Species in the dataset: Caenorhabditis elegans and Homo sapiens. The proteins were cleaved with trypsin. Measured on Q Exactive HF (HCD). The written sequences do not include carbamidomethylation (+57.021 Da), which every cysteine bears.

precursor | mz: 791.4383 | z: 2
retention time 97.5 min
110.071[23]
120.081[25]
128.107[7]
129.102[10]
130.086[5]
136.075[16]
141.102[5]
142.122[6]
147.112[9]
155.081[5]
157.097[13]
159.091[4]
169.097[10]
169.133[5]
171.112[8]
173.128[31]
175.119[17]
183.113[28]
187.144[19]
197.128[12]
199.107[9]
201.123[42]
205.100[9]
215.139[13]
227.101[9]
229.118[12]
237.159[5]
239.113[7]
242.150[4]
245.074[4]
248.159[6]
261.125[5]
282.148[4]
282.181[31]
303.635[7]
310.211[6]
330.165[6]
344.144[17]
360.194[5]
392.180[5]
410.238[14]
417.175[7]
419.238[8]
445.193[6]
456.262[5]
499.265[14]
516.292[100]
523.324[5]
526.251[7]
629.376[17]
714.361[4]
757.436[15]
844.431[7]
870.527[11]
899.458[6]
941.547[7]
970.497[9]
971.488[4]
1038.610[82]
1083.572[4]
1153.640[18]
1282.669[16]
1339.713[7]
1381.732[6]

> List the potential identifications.
VTVEDPALQIPPFR [fairly confident, 90%]

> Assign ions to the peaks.
120.081 (imm. F), 141.102 (int(PA-CO)), 169.097 (int(PA)), 173.128 (a2), 175.119 (y1), 183.113 (b2-H2O), 201.123 (b2), 229.118 (int(VE)), 242.150 (int(LQ)), 245.074 (int(ED)), 282.181 (b3-H2O), 330.165 (int(TVE)), 344.144 (int(VED)), 410.238 (int(PALQ)), 419.238 (y3), 445.193 (int(TVED)), 499.265 (y4-NH3), 516.292 (y4), 523.324 (int(PALQI)), 526.251 (b5-H2O), 629.376 (y5), 757.436 (y6), 870.527 (y7), 941.547 (y8), 1038.610 (y9), 1153.640 (y10), 1282.669 (y11), 1381.732 (y12)